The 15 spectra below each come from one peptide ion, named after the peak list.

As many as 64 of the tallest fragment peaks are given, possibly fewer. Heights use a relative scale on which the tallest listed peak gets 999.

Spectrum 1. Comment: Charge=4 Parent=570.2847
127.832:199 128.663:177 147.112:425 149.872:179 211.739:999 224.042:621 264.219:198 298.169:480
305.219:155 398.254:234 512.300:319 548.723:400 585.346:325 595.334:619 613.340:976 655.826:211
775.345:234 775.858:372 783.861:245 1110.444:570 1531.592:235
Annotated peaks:
y1 +K: 147.11
y13^2: 783.86
b4: 398.25
b5 +N: 512.30
b6 +T: 613.34
y13-NH3^2: 775.35
b6-H2O: 595.33
b6-H2O^2: 298.17
a6: 585.35
Peptide matches:
1. RAGINTVQELANKTEEDMMK [high]
Share of listed intensity explained: 47%
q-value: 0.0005

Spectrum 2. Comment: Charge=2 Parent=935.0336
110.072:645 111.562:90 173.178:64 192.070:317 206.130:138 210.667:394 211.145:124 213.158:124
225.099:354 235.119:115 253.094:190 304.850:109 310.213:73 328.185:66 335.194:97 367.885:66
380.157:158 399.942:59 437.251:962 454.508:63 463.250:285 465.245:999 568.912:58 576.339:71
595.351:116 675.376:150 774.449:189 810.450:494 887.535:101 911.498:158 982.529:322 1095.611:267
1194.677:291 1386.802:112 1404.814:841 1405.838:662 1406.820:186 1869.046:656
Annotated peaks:
y3 +STK: 335.19
y5 +GA: 463.25
y6 +L: 576.34
y8 +PH: 810.45
y9 +T: 911.50
y10 +A: 982.53
y11 +I: 1095.61
y12 +V: 1194.68
y14 +PL: 1404.81
b2 +LV: 213.16
b3 +D: 328.19
b4 +H: 465.25
b6 +PL: 675.38
b7 +V: 774.45
b8 +I: 887.54
b13: 1406.82
y14-H2O: 1386.80
a4: 437.25
prec: 1869.05
int. PL: 211.15
int. DH-CO: 225.10
int. HP: 235.12
int. DH: 253.09
int. PLV: 310.21
H immonium: 110.07
Peptide matches:
1. LVDHPLVIATPHLGASTK [very high]
Share of listed intensity explained: 77%
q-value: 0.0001

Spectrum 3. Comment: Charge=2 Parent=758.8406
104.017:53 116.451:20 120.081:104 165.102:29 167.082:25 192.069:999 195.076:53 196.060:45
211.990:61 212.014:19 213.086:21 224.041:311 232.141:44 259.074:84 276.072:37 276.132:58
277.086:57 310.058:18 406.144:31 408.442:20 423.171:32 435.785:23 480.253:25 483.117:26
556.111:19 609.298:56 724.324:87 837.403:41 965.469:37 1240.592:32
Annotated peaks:
y2 +GR: 232.14
y4 +TF: 480.25
y5 +E: 609.30
y6 +D: 724.32
y7 +I: 837.40
y8 +Q: 965.47
y10 +FQ: 1240.59
b2 +EM(+15.99): 277.09
b2-CH4SO: 213.09
b2-H2O: 259.07
b3-H2O: 406.14
int. M(+15.99)FQ: 423.17
F immonium: 120.08
Peptide matches:
1. EM(+15.99)FQQIDETFGR [very high]
Share of listed intensity explained: 26%
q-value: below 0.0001

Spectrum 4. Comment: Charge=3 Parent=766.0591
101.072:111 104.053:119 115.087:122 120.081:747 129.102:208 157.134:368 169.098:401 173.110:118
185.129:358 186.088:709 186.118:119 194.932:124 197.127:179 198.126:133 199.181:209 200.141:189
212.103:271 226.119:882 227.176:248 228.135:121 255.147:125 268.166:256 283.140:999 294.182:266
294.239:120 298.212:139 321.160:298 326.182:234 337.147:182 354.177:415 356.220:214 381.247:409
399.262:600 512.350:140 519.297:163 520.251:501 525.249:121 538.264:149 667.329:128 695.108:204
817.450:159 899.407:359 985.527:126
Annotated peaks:
y2 +C[+71.0371]K: 321.16
y4 +GF: 525.25
y7 +NIM[+15.9949]: 899.41
b2 +AN: 186.09
b3 +P: 283.14
b4 +A: 354.18
y1-H2O: 129.10
b4-NH3: 337.15
a3: 255.15
a4: 326.18
int. GPA: 226.12
int. AGV: 228.14
int. PPV: 294.18
Q immonium: 101.07
M immonium: 104.05
F immonium: 120.08
Peptide matches:
1. ANPAPPVGPALGQAGVNIM[+15.9949]GFC[+71.0371]K [high]

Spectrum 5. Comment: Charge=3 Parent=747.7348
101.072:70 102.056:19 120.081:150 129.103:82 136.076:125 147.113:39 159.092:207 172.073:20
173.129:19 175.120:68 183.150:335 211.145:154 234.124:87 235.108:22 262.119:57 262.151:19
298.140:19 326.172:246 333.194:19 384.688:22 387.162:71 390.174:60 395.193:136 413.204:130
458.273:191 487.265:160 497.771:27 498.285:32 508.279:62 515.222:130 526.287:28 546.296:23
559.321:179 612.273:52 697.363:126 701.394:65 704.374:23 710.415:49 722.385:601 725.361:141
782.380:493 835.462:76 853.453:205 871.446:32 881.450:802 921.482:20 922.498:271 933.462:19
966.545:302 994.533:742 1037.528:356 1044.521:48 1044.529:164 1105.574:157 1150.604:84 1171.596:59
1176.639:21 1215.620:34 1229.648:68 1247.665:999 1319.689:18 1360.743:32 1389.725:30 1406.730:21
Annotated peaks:
y1 +R: 175.12
y2 +S: 262.15
y4 +PV: 458.27
y5 +T: 559.32
y6 +Y: 722.39
y7 +I: 835.46
y8 +S: 922.50
y9 +D: 1037.53
y10 +I: 1150.60
y11 +P: 1247.67
y12 +I: 1360.74
b3 +RDD: 387.16
b4 +Q: 515.22
b5 +P: 612.27
b6 +I: 725.36
b7 +G: 782.38
b8 +V: 881.45
b9 +I: 994.53
b9^2: 497.77
b10^2 +P: 546.30
b12 +ID: 1319.69
b13 +S: 1406.73
y6-H2O: 704.37
y11-H2O: 1229.65
a6: 697.36
a8: 853.45
a9: 966.55
int. PI-CO: 183.15
int. PI: 211.15
int. PID: 326.17
int. PIDS: 413.20
int. PIDSI: 526.29
Q immonium: 101.07
Y immonium: 136.08
Peptide matches:
1. RDDQPIGVIPIDSIYTPVSR [very high]
Share of listed intensity explained: 79%
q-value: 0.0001

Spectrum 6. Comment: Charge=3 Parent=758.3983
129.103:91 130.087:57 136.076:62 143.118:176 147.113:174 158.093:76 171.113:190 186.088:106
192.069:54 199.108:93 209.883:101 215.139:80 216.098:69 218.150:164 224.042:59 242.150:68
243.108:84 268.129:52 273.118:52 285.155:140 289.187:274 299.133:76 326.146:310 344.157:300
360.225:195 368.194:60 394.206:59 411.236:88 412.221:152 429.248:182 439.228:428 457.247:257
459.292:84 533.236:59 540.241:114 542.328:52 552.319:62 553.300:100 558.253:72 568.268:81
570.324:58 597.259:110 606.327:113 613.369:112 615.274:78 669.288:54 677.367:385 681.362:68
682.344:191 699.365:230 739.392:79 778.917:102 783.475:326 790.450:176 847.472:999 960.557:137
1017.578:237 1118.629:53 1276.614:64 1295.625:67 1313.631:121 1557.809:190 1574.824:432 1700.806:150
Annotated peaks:
y1 +K: 147.11
y2 +A: 218.15
y3 +A: 289.19
y4 +A: 360.23
y5 +V: 459.29
y6 +M(+15.99): 606.33
y7 +A: 677.37
y8 +L: 790.45
y9 +G: 847.47
y10 +I: 960.56
y11 +G: 1017.58
y12 +T: 1118.63
y16^2: 739.39
y17 +P: 1574.82
b3 +AGN: 243.11
b4 +T: 344.16
b5 +I: 457.25
b6 +I: 570.32
b7 +E: 699.37
b14: 1313.63
y1-H2O: 129.10
y1-NH3: 130.09
y7-CH4SO: 613.37
y9-CH4SO: 783.48
y17-NH3: 1557.81
y17-H2O^2: 778.92
b4-H2O: 326.15
b5-H2O: 439.23
b6-H2O: 552.32
b6-NH3: 553.30
b7-H2O: 681.36
b7-NH3: 682.34
b14-H2O: 1295.63
a5: 429.25
a6: 542.33
int. GI-CO: 143.12
int. GI: 171.11
int. PT: 199.11
int. TI: 215.14
int. NT: 216.10
int. GLA: 242.15
int. GNT: 273.12
int. PTSGNT: 558.25
Peptide matches:
1. AGNTIIEPTSGNTGIGLAM(+15.99)VAAAK [very high]
Share of listed intensity explained: 81%
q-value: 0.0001

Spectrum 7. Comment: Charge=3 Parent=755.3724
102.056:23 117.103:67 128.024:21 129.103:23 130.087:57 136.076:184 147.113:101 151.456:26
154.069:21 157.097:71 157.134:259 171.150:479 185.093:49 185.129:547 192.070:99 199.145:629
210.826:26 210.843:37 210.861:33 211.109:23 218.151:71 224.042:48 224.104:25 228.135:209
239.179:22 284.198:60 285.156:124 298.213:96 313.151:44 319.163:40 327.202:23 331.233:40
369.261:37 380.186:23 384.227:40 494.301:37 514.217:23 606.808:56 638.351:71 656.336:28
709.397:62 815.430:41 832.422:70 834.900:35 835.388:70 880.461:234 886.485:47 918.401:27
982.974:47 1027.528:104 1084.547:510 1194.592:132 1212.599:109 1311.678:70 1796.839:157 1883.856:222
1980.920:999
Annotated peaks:
y1 +K: 147.11
y3 +GD: 319.16
y7: 832.42
y15^2: 834.90
y17 +GA: 1796.84
y18 +S: 1883.86
y19 +P: 1980.92
b2 +AL: 185.13
b3 +V: 284.20
y1-H2O: 129.10
y1-NH3: 130.09
a2: 157.13
int. PSGA: 313.15
E immonium: 102.06
Y immonium: 136.08
Peptide matches:
1. ALVPSGASTGEYEAVELRDGDK [high]
Share of listed intensity explained: 41%
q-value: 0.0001

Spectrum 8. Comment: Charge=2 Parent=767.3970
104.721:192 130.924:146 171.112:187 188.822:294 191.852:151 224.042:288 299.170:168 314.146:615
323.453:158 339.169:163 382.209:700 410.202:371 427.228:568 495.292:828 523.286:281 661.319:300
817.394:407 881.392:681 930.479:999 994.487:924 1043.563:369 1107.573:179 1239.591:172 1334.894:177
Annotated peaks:
y8: 881.39
y9 +L: 994.49
y10 +I: 1107.57
b2 +LG: 171.11
b5 +ANA: 427.23
b11: 1043.56
y8-CH4SO: 817.39
y9-CH4SO: 930.48
b4-NH3: 339.17
b5-NH3: 410.20
b6-NH3: 523.29
int. NAI: 299.17
int. GANA: 314.15
Peptide matches:
1. LGANAILGVSM[+15.9949]AC[+71.0371]AR [high]

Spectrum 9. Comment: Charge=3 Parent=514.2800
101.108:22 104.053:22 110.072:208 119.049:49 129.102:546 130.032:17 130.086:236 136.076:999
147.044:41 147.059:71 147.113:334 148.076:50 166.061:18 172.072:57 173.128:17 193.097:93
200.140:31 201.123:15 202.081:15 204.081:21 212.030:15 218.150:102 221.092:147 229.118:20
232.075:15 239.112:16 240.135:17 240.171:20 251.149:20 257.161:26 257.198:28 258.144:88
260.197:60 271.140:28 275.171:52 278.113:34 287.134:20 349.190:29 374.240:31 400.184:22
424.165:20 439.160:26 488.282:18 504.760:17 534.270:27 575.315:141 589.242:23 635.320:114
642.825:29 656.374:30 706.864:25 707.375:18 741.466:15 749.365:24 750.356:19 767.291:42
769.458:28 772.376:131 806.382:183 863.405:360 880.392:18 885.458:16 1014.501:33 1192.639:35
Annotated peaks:
y1 +K: 147.11
y2 +A: 218.15
y3 +M: 349.19
y5 +NA: 534.27
y6 +T: 635.32
y7 +H: 772.38
y8 +I: 885.46
y9 +E: 1014.50
y12^2 +GNV: 642.83
y13^2 +K: 706.86
b2 +KK: 257.20
b2^2: 129.10
b6: 656.37
b7 +I: 769.46
b11: 1192.64
y1-NH3: 130.09
y2-H2O: 200.14
y2-NH3: 201.12
b2-NH3: 240.17
a1: 101.11
a7: 741.47
int. GN: 172.07
int. VE: 229.12
int. HT: 239.11
int. IH: 251.15
int. GNV: 271.14
int. TNA: 287.13
int. GNVE: 400.18
M immonium: 104.05
H immonium: 110.07
Peptide matches:
1. KKGNVEIHTNAMAK [very high]
Share of listed intensity explained: 45%
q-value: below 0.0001

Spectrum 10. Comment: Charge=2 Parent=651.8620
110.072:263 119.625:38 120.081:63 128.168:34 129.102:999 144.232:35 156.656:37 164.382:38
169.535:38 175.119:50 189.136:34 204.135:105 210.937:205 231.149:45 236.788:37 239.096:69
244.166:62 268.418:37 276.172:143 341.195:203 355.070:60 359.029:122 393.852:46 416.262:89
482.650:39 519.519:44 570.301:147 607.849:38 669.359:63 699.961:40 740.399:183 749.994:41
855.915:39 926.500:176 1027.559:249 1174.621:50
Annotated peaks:
y2 +GK: 204.14
y3 +H: 341.20
y6 +TGA: 570.30
y7 +V: 669.36
y8 +A: 740.40
y10 +SV: 926.50
y11 +T: 1027.56
y12 +F: 1174.62
b2 +KF: 276.17
y1-H2O: 129.10
H immonium: 110.07
F immonium: 120.08
Peptide matches:
1. KFTSVAVTGAHGK [very high]
Share of listed intensity explained: 67%
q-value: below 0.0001

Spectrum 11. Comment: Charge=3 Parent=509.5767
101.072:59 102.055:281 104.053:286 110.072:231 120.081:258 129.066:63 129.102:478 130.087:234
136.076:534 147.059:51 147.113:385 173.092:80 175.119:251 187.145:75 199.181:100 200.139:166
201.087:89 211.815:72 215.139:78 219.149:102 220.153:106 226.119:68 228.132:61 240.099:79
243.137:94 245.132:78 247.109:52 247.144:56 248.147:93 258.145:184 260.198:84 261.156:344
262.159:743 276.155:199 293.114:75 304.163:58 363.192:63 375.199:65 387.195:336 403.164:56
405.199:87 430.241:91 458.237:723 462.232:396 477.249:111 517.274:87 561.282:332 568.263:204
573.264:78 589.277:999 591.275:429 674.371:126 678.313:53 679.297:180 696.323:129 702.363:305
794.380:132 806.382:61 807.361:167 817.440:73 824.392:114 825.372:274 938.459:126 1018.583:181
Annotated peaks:
y1 +K: 147.11
y2 +E: 276.16
y3 +E: 405.20
y4 +Y: 568.26
y5 +Q: 696.32
y6 +E: 825.37
y7 +L: 938.46
b3 +RTE: 387.20
b4 +A: 458.24
b5 +M: 589.28
b6 +L: 702.36
y1-H2O: 129.10
y1-NH3: 130.09
y2-H2O: 258.15
y5-H2O: 678.31
y5-NH3: 679.30
y6-H2O: 807.36
a4: 430.24
a5: 561.28
a6: 674.37
int. EA-CO: 173.09
int. EA: 201.09
int. LE-CO: 215.14
int. LE: 243.14
int. ML: 245.13
int. YE: 293.11
Q immonium: 101.07
E immonium: 102.06
M immonium: 104.05
Y immonium: 136.08
Peptide matches:
1. RTEAMLEQYEEK [very high]
Share of listed intensity explained: 59%
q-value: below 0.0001

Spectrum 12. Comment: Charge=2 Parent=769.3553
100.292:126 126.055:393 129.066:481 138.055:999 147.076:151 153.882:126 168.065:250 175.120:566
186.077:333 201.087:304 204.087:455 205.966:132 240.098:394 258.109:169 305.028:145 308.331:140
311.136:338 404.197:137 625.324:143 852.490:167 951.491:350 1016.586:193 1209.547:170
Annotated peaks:
y1 +R: 175.12
y7: 951.49
y9 +EE: 1209.55
b2 +EQ: 258.11
b2-H2O: 240.10
b3-H2O: 311.14
Peptide matches:
1. EQAEEYNHSFKR [high]
Share of listed intensity explained: 30%
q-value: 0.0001

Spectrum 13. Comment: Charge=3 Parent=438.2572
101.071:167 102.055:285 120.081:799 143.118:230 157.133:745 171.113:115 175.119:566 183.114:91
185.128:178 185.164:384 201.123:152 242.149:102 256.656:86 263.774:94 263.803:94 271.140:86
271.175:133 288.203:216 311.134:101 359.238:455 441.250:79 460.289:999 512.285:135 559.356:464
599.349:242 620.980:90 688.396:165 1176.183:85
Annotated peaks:
y1 +R: 175.12
y2 +I: 288.20
y3 +A: 359.24
y4 +T: 460.29
y5 +V: 559.36
y6 +E: 688.40
b2 +AL: 185.13
b6: 512.29
y2-NH3: 271.18
a2: 157.13
int. GL-CO: 143.12
int. GL: 171.11
int. VT-H2O: 183.11
int. VT: 201.12
int. LQ: 242.15
int. QAA: 271.14
Q immonium: 101.07
E immonium: 102.06
Peptide matches:
1. ALQAAGLEVTAIR [very high]
Share of listed intensity explained: 72%
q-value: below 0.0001

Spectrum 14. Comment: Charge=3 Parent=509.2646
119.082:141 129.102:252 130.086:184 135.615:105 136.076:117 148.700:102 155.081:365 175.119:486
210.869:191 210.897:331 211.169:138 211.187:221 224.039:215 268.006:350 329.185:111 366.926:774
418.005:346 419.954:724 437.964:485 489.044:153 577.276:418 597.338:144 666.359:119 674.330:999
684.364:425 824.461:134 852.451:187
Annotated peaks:
y1 +R: 175.12
y5: 577.28
y6 +P: 674.33
b5: 597.34
b6 +S: 684.36
b8 +PA: 852.45
b6-H2O: 666.36
a8: 824.46
Peptide matches:
1. TRPIESPAPGVMDR [high]
Share of listed intensity explained: 35%
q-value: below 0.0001

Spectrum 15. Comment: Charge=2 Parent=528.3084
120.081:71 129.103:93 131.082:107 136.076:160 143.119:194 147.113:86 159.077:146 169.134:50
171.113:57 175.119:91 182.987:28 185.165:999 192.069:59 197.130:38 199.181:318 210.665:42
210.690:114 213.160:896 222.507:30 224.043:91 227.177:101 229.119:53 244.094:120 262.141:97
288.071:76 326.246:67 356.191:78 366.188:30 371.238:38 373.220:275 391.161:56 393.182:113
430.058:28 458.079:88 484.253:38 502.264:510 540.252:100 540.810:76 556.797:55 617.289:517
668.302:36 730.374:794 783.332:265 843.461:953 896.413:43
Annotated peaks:
y1 +R: 175.12
y3 +PT: 373.22
y4 +E: 502.26
y5 +D: 617.29
y6 +L: 730.37
y7 +I: 843.46
b2 +VL: 213.16
b3 +I: 326.25
y3-NH3: 356.19
y4-H2O: 484.25
a2: 185.17
int. LI-CO: 199.18
int. LI: 227.18
int. LD: 229.12
Peptide matches:
1. VLILDEPTR [very high]
Share of listed intensity explained: 69%
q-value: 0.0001

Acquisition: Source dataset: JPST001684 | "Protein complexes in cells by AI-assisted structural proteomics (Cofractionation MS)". Species sampled: Bacillus subtilis subsp. subtilis str. 168. The digesting enzyme was trypsin. These spectra were measured on Q Exactive.